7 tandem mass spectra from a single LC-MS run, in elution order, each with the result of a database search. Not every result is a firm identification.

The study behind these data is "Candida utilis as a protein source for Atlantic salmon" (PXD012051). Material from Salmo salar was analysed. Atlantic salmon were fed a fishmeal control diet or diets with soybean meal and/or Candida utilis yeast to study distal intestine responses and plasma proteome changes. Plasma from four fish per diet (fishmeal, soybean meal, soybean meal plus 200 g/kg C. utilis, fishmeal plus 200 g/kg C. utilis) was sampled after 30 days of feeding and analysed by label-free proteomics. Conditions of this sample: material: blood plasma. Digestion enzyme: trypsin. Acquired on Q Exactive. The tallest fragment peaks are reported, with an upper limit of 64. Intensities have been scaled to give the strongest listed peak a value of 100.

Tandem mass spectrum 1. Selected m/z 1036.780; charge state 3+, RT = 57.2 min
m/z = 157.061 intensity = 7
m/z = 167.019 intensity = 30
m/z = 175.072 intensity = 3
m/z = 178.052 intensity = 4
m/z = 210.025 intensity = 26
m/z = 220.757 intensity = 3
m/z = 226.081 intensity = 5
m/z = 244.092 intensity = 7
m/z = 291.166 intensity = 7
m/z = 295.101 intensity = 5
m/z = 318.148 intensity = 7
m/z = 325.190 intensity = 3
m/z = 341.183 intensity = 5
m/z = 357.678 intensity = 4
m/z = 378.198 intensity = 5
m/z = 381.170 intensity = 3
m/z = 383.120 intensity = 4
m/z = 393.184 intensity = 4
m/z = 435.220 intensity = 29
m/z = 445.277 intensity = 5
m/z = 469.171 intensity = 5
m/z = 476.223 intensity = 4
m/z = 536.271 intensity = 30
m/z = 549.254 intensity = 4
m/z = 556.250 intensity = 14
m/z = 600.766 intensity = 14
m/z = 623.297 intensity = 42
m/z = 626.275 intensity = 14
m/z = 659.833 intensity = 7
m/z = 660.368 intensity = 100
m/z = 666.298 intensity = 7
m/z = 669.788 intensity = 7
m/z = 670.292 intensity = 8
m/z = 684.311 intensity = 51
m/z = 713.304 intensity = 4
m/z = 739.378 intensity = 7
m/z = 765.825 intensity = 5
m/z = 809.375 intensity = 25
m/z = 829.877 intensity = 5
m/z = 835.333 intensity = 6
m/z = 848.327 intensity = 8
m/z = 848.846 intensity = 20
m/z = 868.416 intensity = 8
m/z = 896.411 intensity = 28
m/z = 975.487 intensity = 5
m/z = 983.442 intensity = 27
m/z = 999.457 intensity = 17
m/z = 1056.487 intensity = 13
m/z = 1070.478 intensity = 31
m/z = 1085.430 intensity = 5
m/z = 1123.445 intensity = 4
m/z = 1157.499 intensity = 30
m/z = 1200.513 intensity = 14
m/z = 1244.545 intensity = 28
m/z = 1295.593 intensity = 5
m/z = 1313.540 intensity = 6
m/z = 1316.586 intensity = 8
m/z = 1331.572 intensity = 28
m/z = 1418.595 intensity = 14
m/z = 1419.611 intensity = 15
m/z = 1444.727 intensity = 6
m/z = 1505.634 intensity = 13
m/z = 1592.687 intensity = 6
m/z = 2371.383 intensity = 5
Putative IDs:
1. VSESSINTRDSMEDHSMWESSEIM(ox)FR isolated at M+2 (45%)
2. something else (55%)
Annotation:
m/z = 157.061 intensity = 7 ion = none
m/z = 167.019 intensity = 30 ion = none
m/z = 175.072 intensity = 3 ion = none
m/z = 178.052 intensity = 4 ion = none
m/z = 210.025 intensity = 26 ion = none
m/z = 220.757 intensity = 3 ion = none
m/z = 226.081 intensity = 5 ion = none
m/z = 244.092 intensity = 7 ion = none
m/z = 291.166 intensity = 7 ion = none
m/z = 295.101 intensity = 5 ion = none
m/z = 318.148 intensity = 7 ion = none
m/z = 325.190 intensity = 3 ion = none
m/z = 341.183 intensity = 5 ion = none
m/z = 357.678 intensity = 4 ion = none
m/z = 378.198 intensity = 5 ion = none
m/z = 381.170 intensity = 3 ion = none
m/z = 383.120 intensity = 4 ion = none
m/z = 393.184 intensity = 4 ion = none
m/z = 435.220 intensity = 29 ion = none
m/z = 445.277 intensity = 5 ion = none
m/z = 469.171 intensity = 5 ion = none
m/z = 476.223 intensity = 4 ion = none
m/z = 536.271 intensity = 30 ion = none
m/z = 549.254 intensity = 4 ion = none
m/z = 556.250 intensity = 14 ion = none
m/z = 600.766 intensity = 14 ion = y9^2+
m/z = 623.297 intensity = 42 ion = none
m/z = 626.275 intensity = 14 ion = none
m/z = 659.833 intensity = 7 ion = none
m/z = 660.368 intensity = 100 ion = none
m/z = 666.298 intensity = 7 ion = y10^2+
m/z = 669.788 intensity = 7 ion = none
m/z = 670.292 intensity = 8 ion = none
m/z = 684.311 intensity = 51 ion = none
m/z = 713.304 intensity = 4 ion = none
m/z = 739.378 intensity = 7 ion = none
m/z = 765.825 intensity = 5 ion = none
m/z = 809.375 intensity = 25 ion = none
m/z = 829.877 intensity = 5 ion = none
m/z = 835.333 intensity = 6 ion = none
m/z = 848.327 intensity = 8 ion = none
m/z = 848.846 intensity = 20 ion = none
m/z = 868.416 intensity = 8 ion = none
m/z = 896.411 intensity = 28 ion = none
m/z = 975.487 intensity = 5 ion = none
m/z = 983.442 intensity = 27 ion = none
m/z = 999.457 intensity = 17 ion = none
m/z = 1056.487 intensity = 13 ion = none
m/z = 1070.478 intensity = 31 ion = none
m/z = 1085.430 intensity = 5 ion = none
m/z = 1123.445 intensity = 4 ion = none
m/z = 1157.499 intensity = 30 ion = none
m/z = 1200.513 intensity = 14 ion = y9
m/z = 1244.545 intensity = 28 ion = none
m/z = 1295.593 intensity = 5 ion = none
m/z = 1313.540 intensity = 6 ion = y10-18
m/z = 1316.586 intensity = 8 ion = none
m/z = 1331.572 intensity = 28 ion = y10
m/z = 1418.595 intensity = 14 ion = y11
m/z = 1419.611 intensity = 15 ion = b13-17
m/z = 1444.727 intensity = 6 ion = none
m/z = 1505.634 intensity = 13 ion = none
m/z = 1592.687 intensity = 6 ion = none
m/z = 2371.383 intensity = 5 ion = none

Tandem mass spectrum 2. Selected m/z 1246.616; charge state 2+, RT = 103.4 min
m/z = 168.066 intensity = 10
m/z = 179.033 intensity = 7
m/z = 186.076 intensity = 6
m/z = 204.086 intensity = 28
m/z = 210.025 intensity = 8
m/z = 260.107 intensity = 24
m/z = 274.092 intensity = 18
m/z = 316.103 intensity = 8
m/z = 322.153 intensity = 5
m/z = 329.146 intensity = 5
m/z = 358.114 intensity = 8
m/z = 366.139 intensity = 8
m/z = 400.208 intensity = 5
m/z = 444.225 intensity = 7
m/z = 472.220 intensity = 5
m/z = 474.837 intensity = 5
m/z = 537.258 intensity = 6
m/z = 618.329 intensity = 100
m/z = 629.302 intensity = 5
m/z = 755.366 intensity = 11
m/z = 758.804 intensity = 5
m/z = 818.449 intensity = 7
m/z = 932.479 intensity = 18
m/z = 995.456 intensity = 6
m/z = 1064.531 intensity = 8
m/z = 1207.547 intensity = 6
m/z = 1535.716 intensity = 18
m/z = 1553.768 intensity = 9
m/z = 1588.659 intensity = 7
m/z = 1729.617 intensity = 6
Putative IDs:
1. IAMQEASLLC(cam)EQSVNSLPGSMVK (60%)
2. something else (40%)
Annotation:
m/z = 168.066 intensity = 10 ion = none
m/z = 179.033 intensity = 7 ion = none
m/z = 186.076 intensity = 6 ion = none
m/z = 204.086 intensity = 28 ion = none
m/z = 210.025 intensity = 8 ion = none
m/z = 260.107 intensity = 24 ion = internal MQ
m/z = 274.092 intensity = 18 ion = none
m/z = 316.103 intensity = 8 ion = none
m/z = 322.153 intensity = 5 ion = none
m/z = 329.146 intensity = 5 ion = internal QEA
m/z = 358.114 intensity = 8 ion = none
m/z = 366.139 intensity = 8 ion = none
m/z = 400.208 intensity = 5 ion = none
m/z = 444.225 intensity = 7 ion = b4
m/z = 472.220 intensity = 5 ion = internal PGSMV
m/z = 474.837 intensity = 5 ion = none
m/z = 537.258 intensity = 6 ion = none
m/z = 618.329 intensity = 100 ion = y6
m/z = 629.302 intensity = 5 ion = none
m/z = 755.366 intensity = 11 ion = none
m/z = 758.804 intensity = 5 ion = none
m/z = 818.449 intensity = 7 ion = y8
m/z = 932.479 intensity = 18 ion = y9
m/z = 995.456 intensity = 6 ion = none
m/z = 1064.531 intensity = 8 ion = none
m/z = 1207.547 intensity = 6 ion = none
m/z = 1535.716 intensity = 18 ion = y14
m/z = 1553.768 intensity = 9 ion = none
m/z = 1588.659 intensity = 7 ion = none
m/z = 1729.617 intensity = 6 ion = none

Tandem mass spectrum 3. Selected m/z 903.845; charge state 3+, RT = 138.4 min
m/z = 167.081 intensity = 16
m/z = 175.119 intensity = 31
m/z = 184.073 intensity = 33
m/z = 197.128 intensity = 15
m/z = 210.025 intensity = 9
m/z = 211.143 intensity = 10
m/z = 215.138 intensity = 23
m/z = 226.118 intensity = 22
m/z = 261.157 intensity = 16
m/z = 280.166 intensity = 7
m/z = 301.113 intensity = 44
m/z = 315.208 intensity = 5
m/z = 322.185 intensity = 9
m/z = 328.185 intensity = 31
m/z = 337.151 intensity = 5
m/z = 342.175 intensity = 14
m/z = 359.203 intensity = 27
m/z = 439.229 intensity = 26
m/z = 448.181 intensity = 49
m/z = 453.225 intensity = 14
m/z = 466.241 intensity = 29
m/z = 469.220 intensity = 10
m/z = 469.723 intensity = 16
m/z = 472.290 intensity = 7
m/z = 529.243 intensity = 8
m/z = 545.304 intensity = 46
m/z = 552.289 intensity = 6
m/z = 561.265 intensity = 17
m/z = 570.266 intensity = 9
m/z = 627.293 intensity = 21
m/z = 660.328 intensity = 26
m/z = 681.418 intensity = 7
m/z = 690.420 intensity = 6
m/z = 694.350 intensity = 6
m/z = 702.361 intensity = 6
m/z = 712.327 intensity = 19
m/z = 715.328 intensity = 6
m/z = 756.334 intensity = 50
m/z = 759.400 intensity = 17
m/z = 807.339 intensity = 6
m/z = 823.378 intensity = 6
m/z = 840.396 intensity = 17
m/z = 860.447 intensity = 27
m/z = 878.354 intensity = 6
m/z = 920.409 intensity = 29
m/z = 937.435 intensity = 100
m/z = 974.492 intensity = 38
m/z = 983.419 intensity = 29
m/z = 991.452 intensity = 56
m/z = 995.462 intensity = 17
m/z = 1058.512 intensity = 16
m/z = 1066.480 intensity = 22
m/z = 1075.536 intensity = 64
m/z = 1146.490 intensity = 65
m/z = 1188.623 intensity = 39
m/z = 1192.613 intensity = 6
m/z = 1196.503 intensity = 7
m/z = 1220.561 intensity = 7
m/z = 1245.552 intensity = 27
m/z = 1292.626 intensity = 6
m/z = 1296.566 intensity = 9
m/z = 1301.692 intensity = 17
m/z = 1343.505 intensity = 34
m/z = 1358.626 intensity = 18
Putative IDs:
1. VDLLKTYKVFSIIITNTVDSVPSR isolated at M+1 (90%)
Annotation:
m/z = 167.081 intensity = 16 ion = none
m/z = 175.119 intensity = 31 ion = y1
m/z = 184.073 intensity = 33 ion = none
m/z = 197.128 intensity = 15 ion = none
m/z = 210.025 intensity = 9 ion = none
m/z = 211.143 intensity = 10 ion = none
m/z = 215.138 intensity = 23 ion = none
m/z = 226.118 intensity = 22 ion = none
m/z = 261.157 intensity = 16 ion = none
m/z = 280.166 intensity = 7 ion = none
m/z = 301.113 intensity = 44 ion = none
m/z = 315.208 intensity = 5 ion = none
m/z = 322.185 intensity = 9 ion = none
m/z = 328.185 intensity = 31 ion = b3
m/z = 337.151 intensity = 5 ion = none
m/z = 342.175 intensity = 14 ion = y3-17
m/z = 359.203 intensity = 27 ion = y3
m/z = 439.229 intensity = 26 ion = none
m/z = 448.181 intensity = 49 ion = none
m/z = 453.225 intensity = 14 ion = none
m/z = 466.241 intensity = 29 ion = none
m/z = 469.220 intensity = 10 ion = none
m/z = 469.723 intensity = 16 ion = none
m/z = 472.290 intensity = 7 ion = none
m/z = 529.243 intensity = 8 ion = none
m/z = 545.304 intensity = 46 ion = y5
m/z = 552.289 intensity = 6 ion = none
m/z = 561.265 intensity = 17 ion = none
m/z = 570.266 intensity = 9 ion = none
m/z = 627.293 intensity = 21 ion = none
m/z = 660.328 intensity = 26 ion = y6
m/z = 681.418 intensity = 7 ion = none
m/z = 690.420 intensity = 6 ion = none
m/z = 694.350 intensity = 6 ion = none
m/z = 702.361 intensity = 6 ion = none
m/z = 712.327 intensity = 19 ion = none
m/z = 715.328 intensity = 6 ion = none
m/z = 756.334 intensity = 50 ion = none
m/z = 759.400 intensity = 17 ion = y7
m/z = 807.339 intensity = 6 ion = none
m/z = 823.378 intensity = 6 ion = none
m/z = 840.396 intensity = 17 ion = none
m/z = 860.447 intensity = 27 ion = y8
m/z = 878.354 intensity = 6 ion = none
m/z = 920.409 intensity = 29 ion = none
m/z = 937.435 intensity = 100 ion = none
m/z = 974.492 intensity = 38 ion = y9
m/z = 983.419 intensity = 29 ion = none
m/z = 991.452 intensity = 56 ion = none
m/z = 995.462 intensity = 17 ion = none
m/z = 1058.512 intensity = 16 ion = y10-17
m/z = 1066.480 intensity = 22 ion = none
m/z = 1075.536 intensity = 64 ion = y10
m/z = 1146.490 intensity = 65 ion = none
m/z = 1188.623 intensity = 39 ion = y11
m/z = 1192.613 intensity = 6 ion = none
m/z = 1196.503 intensity = 7 ion = none
m/z = 1220.561 intensity = 7 ion = none
m/z = 1245.552 intensity = 27 ion = none
m/z = 1292.626 intensity = 6 ion = none
m/z = 1296.566 intensity = 9 ion = none
m/z = 1301.692 intensity = 17 ion = none
m/z = 1343.505 intensity = 34 ion = none
m/z = 1358.626 intensity = 18 ion = none

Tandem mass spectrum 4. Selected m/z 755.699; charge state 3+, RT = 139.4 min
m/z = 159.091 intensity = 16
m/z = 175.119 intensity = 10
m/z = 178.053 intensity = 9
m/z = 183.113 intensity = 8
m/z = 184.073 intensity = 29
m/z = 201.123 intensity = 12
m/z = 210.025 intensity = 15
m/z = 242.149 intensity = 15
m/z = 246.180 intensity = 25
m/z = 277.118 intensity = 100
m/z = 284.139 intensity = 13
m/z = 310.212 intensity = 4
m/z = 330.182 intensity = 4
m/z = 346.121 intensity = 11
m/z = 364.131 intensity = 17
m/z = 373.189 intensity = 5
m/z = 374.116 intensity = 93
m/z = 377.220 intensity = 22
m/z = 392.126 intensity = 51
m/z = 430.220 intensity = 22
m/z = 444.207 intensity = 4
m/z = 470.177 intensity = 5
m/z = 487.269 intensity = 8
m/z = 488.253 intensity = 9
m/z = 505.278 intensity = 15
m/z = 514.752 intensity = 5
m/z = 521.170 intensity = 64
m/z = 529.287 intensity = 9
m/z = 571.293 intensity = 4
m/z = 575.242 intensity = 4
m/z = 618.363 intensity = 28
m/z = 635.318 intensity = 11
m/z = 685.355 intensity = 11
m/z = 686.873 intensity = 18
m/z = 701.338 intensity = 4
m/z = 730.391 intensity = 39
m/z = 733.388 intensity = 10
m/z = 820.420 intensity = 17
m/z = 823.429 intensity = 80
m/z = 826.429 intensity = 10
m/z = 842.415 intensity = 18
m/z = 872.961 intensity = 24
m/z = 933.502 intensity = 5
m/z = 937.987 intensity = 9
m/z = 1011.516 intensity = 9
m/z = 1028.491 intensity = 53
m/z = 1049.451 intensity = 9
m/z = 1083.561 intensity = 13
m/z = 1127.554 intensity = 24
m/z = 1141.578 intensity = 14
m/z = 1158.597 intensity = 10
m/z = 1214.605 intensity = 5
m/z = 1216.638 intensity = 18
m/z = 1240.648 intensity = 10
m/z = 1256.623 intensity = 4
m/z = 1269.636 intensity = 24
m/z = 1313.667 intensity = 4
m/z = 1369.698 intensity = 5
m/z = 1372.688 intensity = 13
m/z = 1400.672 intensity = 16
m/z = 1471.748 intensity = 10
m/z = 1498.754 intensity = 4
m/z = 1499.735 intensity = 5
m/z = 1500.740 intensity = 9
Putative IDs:
1. C(pyrocam)TFEVWSRPWLSDIQMVK (70%)
2. something else (30%)
Annotation:
m/z = 159.091 intensity = 16 ion = imm(W)
m/z = 175.119 intensity = 10 ion = none
m/z = 178.053 intensity = 9 ion = none
m/z = 183.113 intensity = 8 ion = internal LS-18
m/z = 184.073 intensity = 29 ion = none
m/z = 201.123 intensity = 12 ion = internal LS
m/z = 210.025 intensity = 15 ion = none
m/z = 242.149 intensity = 15 ion = internal IQ
m/z = 246.180 intensity = 25 ion = y2
m/z = 277.118 intensity = 100 ion = internal FE
m/z = 284.139 intensity = 13 ion = internal PW
m/z = 310.212 intensity = 4 ion = none
m/z = 330.182 intensity = 4 ion = none
m/z = 346.121 intensity = 11 ion = none
m/z = 364.131 intensity = 17 ion = a3
m/z = 373.189 intensity = 5 ion = internal VWS
m/z = 374.116 intensity = 93 ion = b3-18
m/z = 377.220 intensity = 22 ion = y3
m/z = 392.126 intensity = 51 ion = b3
m/z = 430.220 intensity = 22 ion = internal WSR
m/z = 444.207 intensity = 4 ion = internal SDIQ
m/z = 470.177 intensity = 5 ion = none
m/z = 487.269 intensity = 8 ion = y4-18
m/z = 488.253 intensity = 9 ion = y4-17
m/z = 505.278 intensity = 15 ion = y4
m/z = 514.752 intensity = 5 ion = none
m/z = 521.170 intensity = 64 ion = b4
m/z = 529.287 intensity = 9 ion = internal VWSR
m/z = 571.293 intensity = 4 ion = none
m/z = 575.242 intensity = 4 ion = none
m/z = 618.363 intensity = 28 ion = y5
m/z = 635.318 intensity = 11 ion = none
m/z = 685.355 intensity = 11 ion = none
m/z = 686.873 intensity = 18 ion = y11^2+
m/z = 701.338 intensity = 4 ion = none
m/z = 730.391 intensity = 39 ion = y12^2+
m/z = 733.388 intensity = 10 ion = y6
m/z = 820.420 intensity = 17 ion = y7
m/z = 823.429 intensity = 80 ion = y13^2+
m/z = 826.429 intensity = 10 ion = none
m/z = 842.415 intensity = 18 ion = none
m/z = 872.961 intensity = 24 ion = y14^2+
m/z = 933.502 intensity = 5 ion = y8
m/z = 937.987 intensity = 9 ion = none
m/z = 1011.516 intensity = 9 ion = none
m/z = 1028.491 intensity = 53 ion = none
m/z = 1049.451 intensity = 9 ion = b8
m/z = 1083.561 intensity = 13 ion = none
m/z = 1127.554 intensity = 24 ion = none
m/z = 1141.578 intensity = 14 ion = none
m/z = 1158.597 intensity = 10 ion = none
m/z = 1214.605 intensity = 5 ion = none
m/z = 1216.638 intensity = 18 ion = y10
m/z = 1240.648 intensity = 10 ion = none
m/z = 1256.623 intensity = 4 ion = none
m/z = 1269.636 intensity = 24 ion = none
m/z = 1313.667 intensity = 4 ion = none
m/z = 1369.698 intensity = 5 ion = none
m/z = 1372.688 intensity = 13 ion = none
m/z = 1400.672 intensity = 16 ion = none
m/z = 1471.748 intensity = 10 ion = none
m/z = 1498.754 intensity = 4 ion = none
m/z = 1499.735 intensity = 5 ion = none
m/z = 1500.740 intensity = 9 ion = none

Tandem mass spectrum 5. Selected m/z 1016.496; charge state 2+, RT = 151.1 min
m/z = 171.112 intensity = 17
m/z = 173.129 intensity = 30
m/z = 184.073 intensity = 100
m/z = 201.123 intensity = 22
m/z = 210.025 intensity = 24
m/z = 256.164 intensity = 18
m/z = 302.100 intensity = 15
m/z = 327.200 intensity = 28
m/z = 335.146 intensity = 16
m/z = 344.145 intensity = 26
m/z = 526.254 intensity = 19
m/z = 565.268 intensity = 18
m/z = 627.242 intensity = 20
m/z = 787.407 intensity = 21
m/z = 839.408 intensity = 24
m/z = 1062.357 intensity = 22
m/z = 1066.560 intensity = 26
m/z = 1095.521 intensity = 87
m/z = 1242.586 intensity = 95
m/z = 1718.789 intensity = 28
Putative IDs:
1. SILDDFVFGAQVLYEC(cam)R (90%)
Annotation:
m/z = 171.112 intensity = 17 ion = none
m/z = 173.129 intensity = 30 ion = a2
m/z = 184.073 intensity = 100 ion = none
m/z = 201.123 intensity = 22 ion = b2
m/z = 210.025 intensity = 24 ion = none
m/z = 256.164 intensity = 18 ion = none
m/z = 302.100 intensity = 15 ion = none
m/z = 327.200 intensity = 28 ion = none
m/z = 335.146 intensity = 16 ion = y2
m/z = 344.145 intensity = 26 ion = internal LDD
m/z = 526.254 intensity = 19 ion = b5-18
m/z = 565.268 intensity = 18 ion = none
m/z = 627.242 intensity = 20 ion = none
m/z = 787.407 intensity = 21 ion = none
m/z = 839.408 intensity = 24 ion = y6
m/z = 1062.357 intensity = 22 ion = none
m/z = 1066.560 intensity = 26 ion = none
m/z = 1095.521 intensity = 87 ion = y9
m/z = 1242.586 intensity = 95 ion = y10
m/z = 1718.789 intensity = 28 ion = y14

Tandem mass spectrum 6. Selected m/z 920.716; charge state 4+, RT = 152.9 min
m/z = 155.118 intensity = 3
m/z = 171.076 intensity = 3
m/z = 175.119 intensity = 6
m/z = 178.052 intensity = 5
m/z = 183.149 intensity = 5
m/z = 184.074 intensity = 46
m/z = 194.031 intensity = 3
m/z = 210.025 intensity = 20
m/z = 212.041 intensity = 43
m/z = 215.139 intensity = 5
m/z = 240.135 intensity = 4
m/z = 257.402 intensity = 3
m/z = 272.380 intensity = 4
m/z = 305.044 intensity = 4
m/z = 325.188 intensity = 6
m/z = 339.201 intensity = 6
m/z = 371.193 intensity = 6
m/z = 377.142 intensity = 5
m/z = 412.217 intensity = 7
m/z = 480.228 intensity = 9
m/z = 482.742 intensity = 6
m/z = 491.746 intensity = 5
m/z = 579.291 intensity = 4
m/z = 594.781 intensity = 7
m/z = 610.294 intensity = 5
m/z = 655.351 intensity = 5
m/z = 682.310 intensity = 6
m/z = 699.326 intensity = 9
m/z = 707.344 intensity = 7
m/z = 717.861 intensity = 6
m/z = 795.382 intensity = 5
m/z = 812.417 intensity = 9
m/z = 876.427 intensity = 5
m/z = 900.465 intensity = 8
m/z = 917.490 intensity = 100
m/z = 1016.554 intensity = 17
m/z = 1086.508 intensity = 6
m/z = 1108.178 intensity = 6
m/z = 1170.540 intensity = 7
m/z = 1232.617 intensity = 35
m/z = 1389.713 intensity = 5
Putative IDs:
1. QELQEALTSMGLGSLFSSPNLSGVSEVPLQVSSMR isolated at M+1 (85%)
2. something else (15%)
Annotation:
m/z = 155.118 intensity = 3 ion = none
m/z = 171.076 intensity = 3 ion = none
m/z = 175.119 intensity = 6 ion = y1
m/z = 178.052 intensity = 5 ion = none
m/z = 183.149 intensity = 5 ion = none
m/z = 184.074 intensity = 46 ion = none
m/z = 194.031 intensity = 3 ion = none
m/z = 210.025 intensity = 20 ion = none
m/z = 212.041 intensity = 43 ion = none
m/z = 215.139 intensity = 5 ion = internal LT
m/z = 240.135 intensity = 4 ion = none
m/z = 257.402 intensity = 3 ion = none
m/z = 272.380 intensity = 4 ion = none
m/z = 305.044 intensity = 4 ion = none
m/z = 325.188 intensity = 6 ion = internal PNL
m/z = 339.201 intensity = 6 ion = internal PLQ
m/z = 371.193 intensity = 6 ion = b3
m/z = 377.142 intensity = 5 ion = none
m/z = 412.217 intensity = 7 ion = internal SPNL
m/z = 480.228 intensity = 9 ion = y4
m/z = 482.742 intensity = 6 ion = none
m/z = 491.746 intensity = 5 ion = none
m/z = 579.291 intensity = 4 ion = y5
m/z = 594.781 intensity = 7 ion = none
m/z = 610.294 intensity = 5 ion = b5-18
m/z = 655.351 intensity = 5 ion = none
m/z = 682.310 intensity = 6 ion = b6-17
m/z = 699.326 intensity = 9 ion = b6
m/z = 707.344 intensity = 7 ion = y6
m/z = 717.861 intensity = 6 ion = none
m/z = 795.382 intensity = 5 ion = b7-17
m/z = 812.417 intensity = 9 ion = b7
m/z = 876.427 intensity = 5 ion = none
m/z = 900.465 intensity = 8 ion = y17^2+
m/z = 917.490 intensity = 100 ion = y8
m/z = 1016.554 intensity = 17 ion = y9
m/z = 1086.508 intensity = 6 ion = none
m/z = 1108.178 intensity = 6 ion = none
m/z = 1170.540 intensity = 7 ion = b11-18
m/z = 1232.617 intensity = 35 ion = y11
m/z = 1389.713 intensity = 5 ion = none

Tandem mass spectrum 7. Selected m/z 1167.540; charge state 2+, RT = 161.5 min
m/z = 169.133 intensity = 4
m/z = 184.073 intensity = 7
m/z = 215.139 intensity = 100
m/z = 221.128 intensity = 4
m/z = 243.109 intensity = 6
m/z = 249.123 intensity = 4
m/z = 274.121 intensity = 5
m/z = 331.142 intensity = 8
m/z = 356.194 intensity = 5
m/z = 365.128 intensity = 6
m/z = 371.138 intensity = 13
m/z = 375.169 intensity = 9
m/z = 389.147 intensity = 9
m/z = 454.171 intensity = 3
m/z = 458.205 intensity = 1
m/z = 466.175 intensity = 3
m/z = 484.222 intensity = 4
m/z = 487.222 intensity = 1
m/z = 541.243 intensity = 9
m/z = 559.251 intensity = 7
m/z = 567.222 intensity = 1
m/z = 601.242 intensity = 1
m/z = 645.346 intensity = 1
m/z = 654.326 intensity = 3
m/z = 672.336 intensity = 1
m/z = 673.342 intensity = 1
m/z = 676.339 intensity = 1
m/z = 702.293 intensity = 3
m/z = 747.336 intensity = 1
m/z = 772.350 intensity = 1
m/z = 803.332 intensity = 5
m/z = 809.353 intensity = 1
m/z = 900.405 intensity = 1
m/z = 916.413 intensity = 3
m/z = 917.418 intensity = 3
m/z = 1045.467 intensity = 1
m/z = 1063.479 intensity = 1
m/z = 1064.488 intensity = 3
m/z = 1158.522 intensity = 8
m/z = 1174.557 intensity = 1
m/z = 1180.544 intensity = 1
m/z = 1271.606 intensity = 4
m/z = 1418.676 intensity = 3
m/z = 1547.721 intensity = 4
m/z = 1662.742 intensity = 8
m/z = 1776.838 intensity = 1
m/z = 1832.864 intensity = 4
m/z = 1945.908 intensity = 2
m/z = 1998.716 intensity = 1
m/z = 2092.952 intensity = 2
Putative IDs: no reliable match